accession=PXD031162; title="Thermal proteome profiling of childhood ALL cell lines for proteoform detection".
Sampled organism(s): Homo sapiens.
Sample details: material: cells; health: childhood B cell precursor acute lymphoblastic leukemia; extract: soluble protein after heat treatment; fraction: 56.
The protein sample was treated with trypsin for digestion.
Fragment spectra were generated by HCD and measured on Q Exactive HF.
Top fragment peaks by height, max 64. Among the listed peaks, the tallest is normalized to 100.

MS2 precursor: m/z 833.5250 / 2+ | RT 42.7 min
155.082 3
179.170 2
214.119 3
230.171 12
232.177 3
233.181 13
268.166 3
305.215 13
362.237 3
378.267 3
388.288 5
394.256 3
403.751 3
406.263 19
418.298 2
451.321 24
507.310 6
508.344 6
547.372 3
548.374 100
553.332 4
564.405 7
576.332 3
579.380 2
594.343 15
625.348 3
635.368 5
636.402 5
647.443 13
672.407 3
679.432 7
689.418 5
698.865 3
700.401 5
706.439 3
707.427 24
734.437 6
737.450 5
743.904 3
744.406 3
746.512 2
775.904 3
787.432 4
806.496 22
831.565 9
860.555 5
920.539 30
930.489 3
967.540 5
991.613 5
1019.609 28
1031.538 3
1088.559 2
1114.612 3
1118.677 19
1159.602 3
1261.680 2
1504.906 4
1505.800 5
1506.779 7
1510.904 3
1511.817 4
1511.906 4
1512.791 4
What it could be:
1. (+304.21)-TTSLVNVVPK(+304.21) (99%)
Molecular formula: C63[13C]14H134N14[15N]4O21
Precursor error: +1.9 ppm
Share of listed intensity explained: 65%
Bond coverage: 9 of 9
From protein: Cyclin-dependent kinase 5 (CDK5, Q00535)
Protein positions: 245-254
Measured neutral mass: 1665.035 Da
Specificity: one end was not made by the enzyme
Assigned peaks:
155.082 3 ?
179.170 2 ?
214.119 3 int. VN
230.171 12 ?
232.177 3 ?
233.181 13 ?
268.166 3 ?
305.215 13 intact tag
362.237 3 ?
378.267 3 a1
388.288 5 ?
394.256 3 ?
403.751 3 ?
406.263 19 b1
418.298 2 ?
451.321 24 y1
507.310 6 b2
508.344 6 ?
547.372 3 ?
548.374 100 y2
553.332 4 ?
564.405 7 ?
576.332 3 b3-H2O
579.380 2 ?
594.343 15 b3
625.348 3 ?
635.368 5 ?
636.402 5 ?
647.443 13 y3
672.407 3 ?
679.432 7 a4
689.418 5 b4-H2O
698.865 3 ?
700.401 5 ?
706.439 3 ?
707.427 24 b4
734.437 6 ?
737.450 5 ?
743.904 3 ?
744.406 3 ?
746.512 2 y4
775.904 3 ?
787.432 4 ?
806.496 22 b5
831.565 9 ?
860.555 5 y5
920.539 30 b6
930.489 3 ?
967.540 5 ?
991.613 5 a7
1019.609 28 b7
1031.538 3 ?
1088.559 2 ?
1114.612 3 ?
1118.677 19 b8
1159.602 3 ?
1261.680 2 ?
1504.906 4 ?
1505.800 5 ?
1506.779 7 ?
1510.904 3 ?
1511.817 4 ?
1511.906 4 ?
1512.791 4 ?